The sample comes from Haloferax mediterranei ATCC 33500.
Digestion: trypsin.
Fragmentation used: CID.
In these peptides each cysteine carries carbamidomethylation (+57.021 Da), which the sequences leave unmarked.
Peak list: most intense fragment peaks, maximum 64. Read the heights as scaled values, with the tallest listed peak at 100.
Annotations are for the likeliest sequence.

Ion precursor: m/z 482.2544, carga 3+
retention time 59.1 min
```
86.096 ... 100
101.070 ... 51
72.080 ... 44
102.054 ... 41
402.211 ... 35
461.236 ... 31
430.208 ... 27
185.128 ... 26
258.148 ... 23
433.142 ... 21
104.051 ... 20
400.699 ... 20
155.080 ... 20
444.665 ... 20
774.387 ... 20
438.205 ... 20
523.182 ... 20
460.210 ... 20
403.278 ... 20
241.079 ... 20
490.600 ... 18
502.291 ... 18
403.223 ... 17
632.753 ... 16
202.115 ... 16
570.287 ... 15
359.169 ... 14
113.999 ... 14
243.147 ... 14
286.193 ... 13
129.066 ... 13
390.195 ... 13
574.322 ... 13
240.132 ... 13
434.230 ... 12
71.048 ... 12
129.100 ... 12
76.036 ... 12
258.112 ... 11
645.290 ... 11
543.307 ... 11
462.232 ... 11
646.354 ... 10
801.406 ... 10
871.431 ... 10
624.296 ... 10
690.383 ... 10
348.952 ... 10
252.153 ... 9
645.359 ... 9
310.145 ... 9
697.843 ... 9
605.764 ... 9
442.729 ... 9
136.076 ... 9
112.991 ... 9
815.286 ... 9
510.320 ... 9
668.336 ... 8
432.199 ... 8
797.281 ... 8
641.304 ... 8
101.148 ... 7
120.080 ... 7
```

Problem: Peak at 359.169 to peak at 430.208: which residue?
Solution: Subtraction gives 71.039, which matches the residue mass of alanine (A) (71.037).

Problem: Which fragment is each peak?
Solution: imm. V (72.080), imm. L/I (86.096), imm. Q (101.070), imm. E (102.054), imm. M (104.051), y1-H2O (129.100), y2-NH3 (258.148), b3 (359.169), y3 (390.195), a4 (402.211), b4 (430.208), y8-H2O++ (442.729), y4 (461.236), y5 (574.322), y6 (645.359), y7 (774.387), b8 (871.431)

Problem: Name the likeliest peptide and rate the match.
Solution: MVQAIQEALADQK
Confidence: confident, 99%

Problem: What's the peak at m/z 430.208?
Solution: The peak at m/z 430.208 is the ion b4, which here means the first 4 residues (MVQA), charge 1+.

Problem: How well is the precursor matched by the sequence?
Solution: Calc. m/z 482.2537, error +1.5 ppm.

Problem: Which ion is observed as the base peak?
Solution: That's imm. L/I at m/z 86.096, in other words the immonium ion of leucine or isoleucine.

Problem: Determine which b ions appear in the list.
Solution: b3, b4 and b8.